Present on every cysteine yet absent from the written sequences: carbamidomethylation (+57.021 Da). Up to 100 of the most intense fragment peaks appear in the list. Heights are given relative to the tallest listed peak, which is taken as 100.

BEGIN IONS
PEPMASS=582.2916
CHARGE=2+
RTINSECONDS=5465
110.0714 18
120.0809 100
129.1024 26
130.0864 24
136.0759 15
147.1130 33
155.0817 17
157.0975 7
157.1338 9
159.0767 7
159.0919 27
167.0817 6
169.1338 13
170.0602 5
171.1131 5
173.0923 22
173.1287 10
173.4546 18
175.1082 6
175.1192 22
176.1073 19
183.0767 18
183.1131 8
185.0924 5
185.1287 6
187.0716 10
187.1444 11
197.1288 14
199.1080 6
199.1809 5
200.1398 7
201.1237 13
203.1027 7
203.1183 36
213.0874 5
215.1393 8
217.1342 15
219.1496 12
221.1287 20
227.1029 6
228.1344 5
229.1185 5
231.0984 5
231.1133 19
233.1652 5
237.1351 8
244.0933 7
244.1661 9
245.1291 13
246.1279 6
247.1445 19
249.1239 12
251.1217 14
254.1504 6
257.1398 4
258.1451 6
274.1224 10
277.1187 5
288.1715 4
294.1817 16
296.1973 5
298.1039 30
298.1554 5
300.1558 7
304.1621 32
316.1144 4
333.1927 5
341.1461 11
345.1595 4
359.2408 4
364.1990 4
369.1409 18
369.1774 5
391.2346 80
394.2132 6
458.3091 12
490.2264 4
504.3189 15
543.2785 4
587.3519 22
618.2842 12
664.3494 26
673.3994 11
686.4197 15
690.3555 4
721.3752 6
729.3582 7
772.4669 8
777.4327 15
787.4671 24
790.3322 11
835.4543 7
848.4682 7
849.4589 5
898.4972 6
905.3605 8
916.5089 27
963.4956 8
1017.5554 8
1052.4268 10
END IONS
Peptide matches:
- EADALCLPFK | 0.99
Modifications: only the fixed ones
Chemical formula: C52H82N12O16S
Calculated mass: 1162.5692 Da
Mass error: -0.5 ppm
Cleavages seen: 8 of 9
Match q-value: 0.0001
Source protein: Demethylmenaquinone methyltransferase (ubiE, D5REM1)
Taxon: Fusobacterium nucleatum
Residues whose order the peaks leave open: E1-A2
What each peak is:
147.1130: y1
294.1817: y2
391.2346: y3
504.3189: y4
664.3494: y5
777.4327: y6
848.4682: y7
963.4956: y8
316.1144: b3
129.1024: y1-H2O
130.0864: y1-NH3
183.0767: b2-H2O
298.1039: b3-H2O
369.1409: b4-H2O
173.0923: a2
300.1558: int DAL
345.1595: int ALC
120.0809: imm(F)

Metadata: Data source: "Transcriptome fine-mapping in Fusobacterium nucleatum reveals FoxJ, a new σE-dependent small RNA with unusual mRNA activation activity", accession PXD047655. In terms of species, the sample is from Fusobacterium nucleatum subsp. nucleatum ATCC 23726. The sample: strain: ATCC 23726; material: cells; genome: NZ_CP028109.1. Digested with trypsin. Fragmentation by HCD; spectra measured on Orbitrap Fusion.